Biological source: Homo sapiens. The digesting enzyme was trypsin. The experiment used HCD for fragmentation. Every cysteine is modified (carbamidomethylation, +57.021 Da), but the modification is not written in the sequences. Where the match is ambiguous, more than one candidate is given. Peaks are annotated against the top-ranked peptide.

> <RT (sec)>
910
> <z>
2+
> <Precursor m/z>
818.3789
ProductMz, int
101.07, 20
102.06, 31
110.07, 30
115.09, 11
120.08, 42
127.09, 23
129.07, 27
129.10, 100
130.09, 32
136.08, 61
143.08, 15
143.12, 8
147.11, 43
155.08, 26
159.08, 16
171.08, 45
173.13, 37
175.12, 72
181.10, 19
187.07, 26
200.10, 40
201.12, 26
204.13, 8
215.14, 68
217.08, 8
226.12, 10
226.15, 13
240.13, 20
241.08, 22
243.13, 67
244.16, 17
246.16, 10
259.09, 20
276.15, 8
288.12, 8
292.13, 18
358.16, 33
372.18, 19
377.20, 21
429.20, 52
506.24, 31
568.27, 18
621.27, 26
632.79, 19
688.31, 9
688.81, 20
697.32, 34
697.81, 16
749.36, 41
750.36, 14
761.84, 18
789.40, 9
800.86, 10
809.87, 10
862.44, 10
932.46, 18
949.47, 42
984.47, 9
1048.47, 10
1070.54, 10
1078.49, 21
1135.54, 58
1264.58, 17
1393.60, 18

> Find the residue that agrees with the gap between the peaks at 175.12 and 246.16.
Here the gap is 71.04, a match for alanine (A) with its residue mass of 71.04.

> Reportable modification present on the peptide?
Yes. To report: deamidation on Q6.

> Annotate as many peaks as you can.
| m/z | ion |
|---|---|
| 175.12 | y1 |
| 246.16 | y2 |
| 377.20 | y3 |
| 506.24 | y4 |
| 621.27 | y5 |
| 749.36 | y6 |
| 862.44 | y7 |
| 949.47 | y8 |
| 1135.54 | y10 |
| 568.27 | y10^2 |
| 1264.58 | y11 |
| 632.79 | y11^2 |
| 697.32 | y12^2 |
| 761.84 | y13^2 |
| 243.13 | b2 |
| 372.18 | b3 |
| 932.46 | y8-NH3 |
| 688.31 | y12-H2O^2 |
| 688.81 | y12-NH3^2 |
| 215.14 | a2 |
| 809.87 | p-NH3^2 |
| 102.06 | immonium E |

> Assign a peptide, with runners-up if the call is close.
#1 LEEEGQ(deam)SLKDEMAR, high, 99%

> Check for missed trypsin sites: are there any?
1, namely after K9.